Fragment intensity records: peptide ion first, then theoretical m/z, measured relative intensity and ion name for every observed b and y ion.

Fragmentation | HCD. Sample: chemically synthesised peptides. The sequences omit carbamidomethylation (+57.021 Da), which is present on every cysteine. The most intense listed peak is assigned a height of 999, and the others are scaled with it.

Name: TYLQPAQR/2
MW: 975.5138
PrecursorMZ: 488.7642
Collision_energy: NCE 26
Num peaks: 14
175.119 54 y1
236.137 22 y4++
265.118 612 b2
300.167 16 y5++
303.178 15 y2
356.709 65 y6++
374.215 24 y3
378.202 169 b3
438.240 22 y7++
471.267 999 y4
506.261 76 b4
599.326 385 y5
712.410 644 y6
875.473 18 y7

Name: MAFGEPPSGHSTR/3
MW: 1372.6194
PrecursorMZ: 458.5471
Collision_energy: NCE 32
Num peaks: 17
175.119 51 y1
203.085 108 b2
250.632 6 y4++
279.143 5 y5++
322.659 8 y6++
350.153 21 b3
363.199 23 y3
371.186 215 y7++
419.712 999 y8++
500.258 11 y4
512.744 10 y10++
557.279 36 y5
586.278 12 y11++
644.311 68 y6
741.364 257 y7
838.417 282 y8
1024.481 26 y10

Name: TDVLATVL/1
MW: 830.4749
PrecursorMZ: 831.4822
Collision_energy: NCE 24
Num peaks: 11
217.082 17 b2
231.170 47 y2
316.150 300 b3
332.218 47 y3
403.255 117 y4
429.234 323 b4
500.271 883 b5
516.339 89 y5
601.319 999 b6
615.408 22 y6
700.388 849 b7

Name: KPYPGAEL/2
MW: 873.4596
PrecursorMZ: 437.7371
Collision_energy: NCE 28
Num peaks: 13
132.102 597 y1
226.155 151 b2
243.639 5 b4++
261.145 32 y2
272.150 8 b5++
307.668 15 b6++
372.190 38 b7++
389.218 185 b3
486.256 139 y5
543.293 214 b5
614.330 700 b6
649.319 48 y6
743.372 999 b7

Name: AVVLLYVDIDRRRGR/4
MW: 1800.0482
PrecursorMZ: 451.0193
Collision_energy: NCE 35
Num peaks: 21
171.113 262 b2
175.119 999 y1
232.140 52 y2
270.181 44 b3
310.190 22 y7+++
348.532 30 y8+++
350.726 128 y5++
381.555 18 y9+++
408.239 27 y6++
435.909 35 y10+++
464.781 55 y7++
473.604 67 y11+++
511.299 219 y12+++
522.294 74 y8++
523.979 37 b13+++
544.322 144 y13+++
571.829 43 y9++
577.344 186 y14+++
653.360 122 y10++
709.902 89 y11++
766.444 61 y12++

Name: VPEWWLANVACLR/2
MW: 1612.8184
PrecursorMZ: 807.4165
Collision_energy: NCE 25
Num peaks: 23
175.119 223 y1
197.128 123 b2
288.203 34 y2
326.171 237 b3
448.234 140 y3
512.250 282 b4
519.271 281 y4
618.339 154 y5
644.835 48 y10++
698.330 223 b5
732.382 321 y6
757.882 999 y12++
803.419 670 y7
811.414 213 b6
882.451 120 b7
916.503 626 y8
996.494 85 b8
1095.562 99 b9
1102.583 644 y9
1166.599 30 b10
1288.662 288 y10
1417.704 223 y11
1439.714 35 b12